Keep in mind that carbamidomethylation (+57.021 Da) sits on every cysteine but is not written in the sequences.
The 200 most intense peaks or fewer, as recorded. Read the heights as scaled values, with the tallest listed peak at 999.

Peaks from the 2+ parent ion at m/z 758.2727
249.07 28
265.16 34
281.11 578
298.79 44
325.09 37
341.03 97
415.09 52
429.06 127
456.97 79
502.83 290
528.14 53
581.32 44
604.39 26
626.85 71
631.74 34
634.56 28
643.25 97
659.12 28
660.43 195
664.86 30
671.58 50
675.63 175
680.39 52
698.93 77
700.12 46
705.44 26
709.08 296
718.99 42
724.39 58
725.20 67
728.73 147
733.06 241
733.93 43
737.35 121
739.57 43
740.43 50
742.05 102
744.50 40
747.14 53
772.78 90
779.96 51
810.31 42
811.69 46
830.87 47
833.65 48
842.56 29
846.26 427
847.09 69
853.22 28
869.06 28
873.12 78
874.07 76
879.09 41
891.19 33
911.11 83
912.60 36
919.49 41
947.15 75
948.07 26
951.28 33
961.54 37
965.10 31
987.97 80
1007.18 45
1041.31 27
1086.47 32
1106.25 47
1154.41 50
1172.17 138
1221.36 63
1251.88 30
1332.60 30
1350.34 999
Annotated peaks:
873.12	y6
1172.17	y9
528.14	b5
643.25	b6
810.31	b7
1106.25	b9
1221.36	b10
1350.34	b11
429.06	a4
709.08	parent-H3PO4²⁺
Rank 1: VMLLADS[Phospho]S[Phospho]EDEF - 99%
Mass error: +1.3 ppm
Protein match: Armadillo-like helical domain-containing protein 4 (Armh4, Q8BT18)
Taxon: Mus musculus

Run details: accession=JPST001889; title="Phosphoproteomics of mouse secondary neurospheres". The analysed material came from Mus musculus. Sample conditions: material: secondary neurospheres (neural stem cells). The digestion used trypsin. These spectra were measured on LTQ Orbitrap. Fragment tolerance: 0.5 m/z.